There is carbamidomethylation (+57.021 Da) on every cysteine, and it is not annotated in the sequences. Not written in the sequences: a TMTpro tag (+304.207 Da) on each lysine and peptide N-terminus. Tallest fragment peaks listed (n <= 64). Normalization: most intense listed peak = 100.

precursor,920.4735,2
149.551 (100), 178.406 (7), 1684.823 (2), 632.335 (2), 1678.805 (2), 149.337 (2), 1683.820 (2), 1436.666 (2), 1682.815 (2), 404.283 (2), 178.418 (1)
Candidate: VSELSLCDLAGSER [0.60]
Observed mass: 1838.932 Da
Explained peaks: 632.34 (y6), 1436.67 (y13), 404.28 (b1)

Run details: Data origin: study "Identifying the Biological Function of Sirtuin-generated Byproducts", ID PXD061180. The biological source of the sample is Homo sapiens. Conditions of this sample: strain: HCT116; material: cell lysate; extract: soluble fraction after 48-58 °C heat gradient; multiplexed treatments: water control, O-acetyl-ADP-ribose, ADP-ribose, nicotinamide, NAD, AMP (1 mM each). Digest: trypsin. MS/MS on Orbitrap Fusion Lumos, fragmentation by HCD.